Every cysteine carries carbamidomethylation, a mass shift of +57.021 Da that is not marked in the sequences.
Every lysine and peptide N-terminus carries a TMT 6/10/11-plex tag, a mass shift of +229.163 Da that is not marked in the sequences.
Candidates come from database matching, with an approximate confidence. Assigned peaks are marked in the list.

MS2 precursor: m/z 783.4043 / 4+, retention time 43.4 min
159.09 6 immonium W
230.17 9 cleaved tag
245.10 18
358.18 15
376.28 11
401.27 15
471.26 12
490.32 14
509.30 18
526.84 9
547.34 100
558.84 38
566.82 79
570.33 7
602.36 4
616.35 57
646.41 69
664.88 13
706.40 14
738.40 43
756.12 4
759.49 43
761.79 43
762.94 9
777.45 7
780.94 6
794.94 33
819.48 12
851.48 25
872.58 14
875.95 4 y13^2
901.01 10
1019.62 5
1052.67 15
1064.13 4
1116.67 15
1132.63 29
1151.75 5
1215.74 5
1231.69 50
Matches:
#1 QQTTLTEWYSAQENTFKPESQR (0.60)
#2 TSWSELARACLHHM(+15.99)EVEFAIRVSR (0.10)
More than one peptide fits the precursor and some of the fragments.
Measured neutral mass: 3129.588 Da
Apparently also in the isolation window: VKDTDDVPM(+15.99)ILVGNK/3 at m/z 783.12, with 376.28 y1; 490.32 y2; 547.34 y3; 646.41 y4; 759.49 y5; 872.58 y6; 1019.62 y7; 1116.67 y8; 1132.63 b6; 1215.74 y9; 1231.69 b7

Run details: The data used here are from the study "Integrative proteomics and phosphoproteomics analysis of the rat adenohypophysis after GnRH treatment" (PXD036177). The analysed material came from Rattus norvegicus. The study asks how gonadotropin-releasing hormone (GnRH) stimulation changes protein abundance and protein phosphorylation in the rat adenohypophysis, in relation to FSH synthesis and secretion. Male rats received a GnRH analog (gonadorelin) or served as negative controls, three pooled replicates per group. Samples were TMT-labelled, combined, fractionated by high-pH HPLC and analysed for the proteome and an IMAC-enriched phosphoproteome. The protease used was trypsin. Data were collected with HCD fragmentation on Q Exactive HF.